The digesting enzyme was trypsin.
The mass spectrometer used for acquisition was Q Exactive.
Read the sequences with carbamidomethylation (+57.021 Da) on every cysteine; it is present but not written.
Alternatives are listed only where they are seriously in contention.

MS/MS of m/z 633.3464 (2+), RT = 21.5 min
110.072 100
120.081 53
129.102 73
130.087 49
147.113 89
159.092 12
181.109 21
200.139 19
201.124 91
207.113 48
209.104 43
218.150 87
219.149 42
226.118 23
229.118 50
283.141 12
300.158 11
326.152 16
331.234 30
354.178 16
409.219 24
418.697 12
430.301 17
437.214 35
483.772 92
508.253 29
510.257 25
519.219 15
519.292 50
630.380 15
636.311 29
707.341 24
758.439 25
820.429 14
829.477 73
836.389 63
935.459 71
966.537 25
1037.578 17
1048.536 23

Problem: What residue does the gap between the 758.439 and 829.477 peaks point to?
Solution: Difference 71.038, in line with alanine (A) (residue mass 71.037).

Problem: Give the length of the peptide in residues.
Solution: Peptide length = 12 residues.

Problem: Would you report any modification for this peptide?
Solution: No modification to report.

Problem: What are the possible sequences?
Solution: DIAHAQAEVLAK
ID confidence: 99%

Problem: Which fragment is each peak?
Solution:
imm. H 110.072
y1-H2O 129.102
y1-NH3 130.087
y1 147.113
AH-CO internal 181.109
y2-H2O 200.139
a2 201.124
AH internal 209.104
y2 218.150
b2 229.118
b3 300.158
y3 331.234
b7++ 354.178
a4 409.219
b8++ 418.697
y4 430.301
b4 437.214
y9++ 483.772
b5 508.253
y10++ 519.292
y6 630.380
b6 636.311
b7 707.341
y7 758.439
y8 829.477
b8 836.389
b9 935.459
y9 966.537
y10 1037.578
b10 1048.536

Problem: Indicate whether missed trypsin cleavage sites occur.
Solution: No, none.

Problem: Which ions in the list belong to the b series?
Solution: b2, b3, b4, b5, b6, b7, b8, b9 and b10.